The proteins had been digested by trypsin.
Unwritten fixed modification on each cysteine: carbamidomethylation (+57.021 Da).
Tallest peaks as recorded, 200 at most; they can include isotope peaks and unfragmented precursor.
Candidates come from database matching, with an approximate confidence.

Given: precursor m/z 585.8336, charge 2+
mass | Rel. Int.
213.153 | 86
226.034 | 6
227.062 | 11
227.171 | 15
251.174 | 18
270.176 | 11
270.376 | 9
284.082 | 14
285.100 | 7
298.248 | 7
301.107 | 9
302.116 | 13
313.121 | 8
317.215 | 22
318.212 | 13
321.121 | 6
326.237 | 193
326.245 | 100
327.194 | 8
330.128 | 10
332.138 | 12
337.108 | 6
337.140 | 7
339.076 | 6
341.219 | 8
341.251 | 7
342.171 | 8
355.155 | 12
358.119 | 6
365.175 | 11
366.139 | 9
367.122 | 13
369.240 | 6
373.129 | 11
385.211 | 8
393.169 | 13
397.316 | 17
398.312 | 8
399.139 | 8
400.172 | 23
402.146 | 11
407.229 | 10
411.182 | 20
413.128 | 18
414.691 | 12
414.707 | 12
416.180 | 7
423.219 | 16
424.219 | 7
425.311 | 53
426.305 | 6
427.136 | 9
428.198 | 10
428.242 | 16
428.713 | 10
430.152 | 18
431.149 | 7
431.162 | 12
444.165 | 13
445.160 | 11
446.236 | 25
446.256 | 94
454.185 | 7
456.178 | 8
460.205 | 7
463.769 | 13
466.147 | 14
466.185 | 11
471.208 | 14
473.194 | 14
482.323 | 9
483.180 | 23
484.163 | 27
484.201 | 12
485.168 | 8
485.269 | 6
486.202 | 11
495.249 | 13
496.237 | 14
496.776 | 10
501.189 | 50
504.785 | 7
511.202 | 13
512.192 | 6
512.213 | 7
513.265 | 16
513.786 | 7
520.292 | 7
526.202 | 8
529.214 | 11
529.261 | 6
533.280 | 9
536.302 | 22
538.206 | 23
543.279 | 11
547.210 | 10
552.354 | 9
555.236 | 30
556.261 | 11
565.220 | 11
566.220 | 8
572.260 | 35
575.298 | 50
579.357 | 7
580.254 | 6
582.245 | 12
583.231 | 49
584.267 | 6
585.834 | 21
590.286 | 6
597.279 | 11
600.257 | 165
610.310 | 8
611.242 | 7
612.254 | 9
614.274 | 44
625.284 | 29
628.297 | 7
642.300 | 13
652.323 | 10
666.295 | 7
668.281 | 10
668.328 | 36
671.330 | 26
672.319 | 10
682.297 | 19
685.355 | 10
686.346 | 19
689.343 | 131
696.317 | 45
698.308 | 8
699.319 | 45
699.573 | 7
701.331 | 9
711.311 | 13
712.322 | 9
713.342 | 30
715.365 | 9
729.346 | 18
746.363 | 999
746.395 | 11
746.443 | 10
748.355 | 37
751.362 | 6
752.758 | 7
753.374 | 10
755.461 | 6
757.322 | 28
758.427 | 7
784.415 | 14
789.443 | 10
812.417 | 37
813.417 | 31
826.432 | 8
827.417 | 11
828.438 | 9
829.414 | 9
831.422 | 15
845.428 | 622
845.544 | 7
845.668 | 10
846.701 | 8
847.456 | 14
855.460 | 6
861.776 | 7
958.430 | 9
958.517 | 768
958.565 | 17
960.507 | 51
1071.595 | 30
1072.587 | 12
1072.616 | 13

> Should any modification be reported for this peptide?
No, none.

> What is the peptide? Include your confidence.
VILVGNEEAVK
Posterior probability: 0.99

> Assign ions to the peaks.
746.363 → y7
958.517 → y9
845.428 → y8
689.343 → y6
326.245 → b3
446.256 → y4
425.311 → b4
575.298 → y5
1071.595 → y10
671.330 → y6-H2O
317.215 → y3
536.302 → y10^2+
585.834 → prec^2+
430.152 → int(GNEE)
729.346 → y7-NH3
397.316 → a4
423.219 → y8^2+
428.242 → y4-H2O
414.707 → y8-NH3^2+
827.417 → y8-H2O
365.175 → y7-NH3^2+
330.128 → int(EEA)
672.319 → y6-NH3
482.323 → b5
298.248 → a3

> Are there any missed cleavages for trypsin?
No.

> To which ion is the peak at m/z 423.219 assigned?
The identity of the m/z 423.219 peak is y8^2+: the last 8 residues (VGNEEAVK), charge 2+.